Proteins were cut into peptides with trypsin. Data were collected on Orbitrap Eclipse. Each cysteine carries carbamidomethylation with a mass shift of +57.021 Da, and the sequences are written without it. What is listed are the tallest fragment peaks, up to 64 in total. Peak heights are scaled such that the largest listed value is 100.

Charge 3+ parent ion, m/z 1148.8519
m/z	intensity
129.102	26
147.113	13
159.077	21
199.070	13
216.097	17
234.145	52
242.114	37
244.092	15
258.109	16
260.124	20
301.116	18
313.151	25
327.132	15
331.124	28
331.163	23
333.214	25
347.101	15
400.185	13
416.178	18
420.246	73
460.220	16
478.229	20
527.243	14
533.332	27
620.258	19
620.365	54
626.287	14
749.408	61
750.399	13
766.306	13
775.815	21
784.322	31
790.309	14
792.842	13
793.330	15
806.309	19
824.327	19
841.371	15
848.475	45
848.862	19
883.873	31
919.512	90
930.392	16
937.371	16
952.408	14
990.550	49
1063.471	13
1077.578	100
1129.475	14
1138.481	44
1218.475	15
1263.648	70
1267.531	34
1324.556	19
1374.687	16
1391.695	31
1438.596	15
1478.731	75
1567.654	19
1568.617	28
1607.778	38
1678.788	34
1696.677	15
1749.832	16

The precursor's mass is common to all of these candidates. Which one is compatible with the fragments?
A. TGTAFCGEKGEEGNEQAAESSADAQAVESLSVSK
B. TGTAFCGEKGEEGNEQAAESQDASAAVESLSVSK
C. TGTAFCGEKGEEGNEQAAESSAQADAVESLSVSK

It is B, TGTAFCGEKGEEGNEQAAESQDASAAVESLSVSK.

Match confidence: 99%
Peak labels: 147.113: y1, 234.145: y2, 333.214: y3, 420.246: y4, 533.332: y5, 620.365: y6, 749.408: y7, 848.475: y8, 919.512: y9, 990.550: y10, 1077.578: y11, 1263.648: y13, 1391.695: y14, 1478.731: y15, 1607.778: y16, 1749.832: y18, 159.077: b2, 260.124: b3, 331.163: b4, 478.229: b5, 824.327: b8, 952.408: b9, 1138.481: b11, 1267.531: b12, 1324.556: b13, 1438.596: b14, 1567.654: b15, 784.322: b15 2+, 883.873: b17 2+, 129.102: y1-H2O, 1374.687: y14-NH3, 242.114: b3-H2O, 313.151: b4-H2O, 460.220: b5-H2O, 620.258: b6-H2O, 806.309: b8-H2O, 775.815: b15-NH3 2+, 216.097: int. SQ, 244.092: int. NE, 258.109: int. EQ, 301.116: int. EGN, 331.124: int. SQD, 347.101: int. CGE, 400.185: int. EQAA, 416.178: int. AESQ